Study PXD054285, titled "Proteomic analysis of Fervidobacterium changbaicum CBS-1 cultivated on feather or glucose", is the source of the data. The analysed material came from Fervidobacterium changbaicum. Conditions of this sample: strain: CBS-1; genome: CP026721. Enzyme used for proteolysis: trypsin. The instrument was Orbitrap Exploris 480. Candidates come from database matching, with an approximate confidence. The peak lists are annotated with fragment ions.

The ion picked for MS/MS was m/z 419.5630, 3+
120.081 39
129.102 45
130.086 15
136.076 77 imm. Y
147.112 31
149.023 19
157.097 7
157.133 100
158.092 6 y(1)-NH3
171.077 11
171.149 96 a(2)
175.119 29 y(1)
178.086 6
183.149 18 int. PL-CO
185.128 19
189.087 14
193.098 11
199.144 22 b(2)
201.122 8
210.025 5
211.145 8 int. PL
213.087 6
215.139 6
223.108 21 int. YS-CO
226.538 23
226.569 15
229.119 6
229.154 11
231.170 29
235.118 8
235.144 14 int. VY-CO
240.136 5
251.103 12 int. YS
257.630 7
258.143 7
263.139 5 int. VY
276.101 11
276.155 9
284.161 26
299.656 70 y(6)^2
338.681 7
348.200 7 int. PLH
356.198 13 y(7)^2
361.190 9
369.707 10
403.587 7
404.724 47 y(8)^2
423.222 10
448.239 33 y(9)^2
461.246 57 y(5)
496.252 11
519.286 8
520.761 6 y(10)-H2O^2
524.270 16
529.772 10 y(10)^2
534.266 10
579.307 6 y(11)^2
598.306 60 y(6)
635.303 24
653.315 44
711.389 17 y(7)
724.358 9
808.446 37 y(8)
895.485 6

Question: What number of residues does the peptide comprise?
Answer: 12 residues long.

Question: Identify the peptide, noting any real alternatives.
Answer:
* VVYSPLHGTGAR - 99%

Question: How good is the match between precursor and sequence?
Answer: -0.1 ppm, based on a calculated m/z of 419.5630.

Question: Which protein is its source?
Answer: Phospho-sugar mutase (CBS1_09450, A0AAE5XD35), residues 173 to 184.

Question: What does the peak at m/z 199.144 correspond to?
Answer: Ion b(2) is the peak at m/z 199.144: the first 2 residues (VV), charge 1+.

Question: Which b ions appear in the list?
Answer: b2.